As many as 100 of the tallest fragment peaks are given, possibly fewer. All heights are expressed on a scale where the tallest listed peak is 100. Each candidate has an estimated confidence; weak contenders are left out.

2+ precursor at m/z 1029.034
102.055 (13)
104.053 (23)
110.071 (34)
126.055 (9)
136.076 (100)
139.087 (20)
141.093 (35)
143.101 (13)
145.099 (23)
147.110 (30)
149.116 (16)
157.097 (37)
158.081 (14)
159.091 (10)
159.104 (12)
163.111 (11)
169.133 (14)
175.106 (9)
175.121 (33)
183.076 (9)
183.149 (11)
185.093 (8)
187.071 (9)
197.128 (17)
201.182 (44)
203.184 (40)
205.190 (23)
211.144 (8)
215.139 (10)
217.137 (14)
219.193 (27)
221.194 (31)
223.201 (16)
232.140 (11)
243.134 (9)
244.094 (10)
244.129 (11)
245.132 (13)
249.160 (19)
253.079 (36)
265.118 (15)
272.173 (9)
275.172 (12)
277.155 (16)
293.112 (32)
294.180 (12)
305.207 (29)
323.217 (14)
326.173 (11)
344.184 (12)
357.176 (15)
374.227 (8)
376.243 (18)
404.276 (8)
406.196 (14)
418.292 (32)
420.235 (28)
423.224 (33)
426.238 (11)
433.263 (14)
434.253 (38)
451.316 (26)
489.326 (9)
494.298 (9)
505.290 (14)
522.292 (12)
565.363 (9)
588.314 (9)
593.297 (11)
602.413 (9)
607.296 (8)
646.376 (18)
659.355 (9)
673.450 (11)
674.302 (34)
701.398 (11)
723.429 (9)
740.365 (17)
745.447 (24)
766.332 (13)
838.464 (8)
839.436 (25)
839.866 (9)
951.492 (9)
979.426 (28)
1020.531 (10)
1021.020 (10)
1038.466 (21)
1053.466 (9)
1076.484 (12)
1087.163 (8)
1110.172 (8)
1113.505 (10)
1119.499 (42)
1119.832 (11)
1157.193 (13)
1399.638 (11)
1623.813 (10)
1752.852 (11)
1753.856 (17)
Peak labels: imm(E) (102.055); imm(Y) (136.076); y(1) (175.121); b(1) (434.253); b(2) (505.290); y(6) (588.314); y(7) (701.398); b(6) (951.492); prec-NH3²⁺ (1020.531); y(15) (1623.813)
Possible peptides:
- [iTRAQ8plex]-EAFNNAYLELGGLGER [good]
PTMs: an iTRAQ 8-plex tag on the N-terminus
Calculated mass: 2056.0532 Da
Explained intensity: 14%

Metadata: The specimen is from Penaeus vannamei. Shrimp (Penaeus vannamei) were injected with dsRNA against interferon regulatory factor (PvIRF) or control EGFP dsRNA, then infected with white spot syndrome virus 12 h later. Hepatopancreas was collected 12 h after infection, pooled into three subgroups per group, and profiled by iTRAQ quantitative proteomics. Sample conditions: material: hepatopancreas; treatment: white spot syndrome virus infection; time: 12 h post infection. Cleavage enzyme: trypsin. Mass spectrometer used: Q Exactive HF.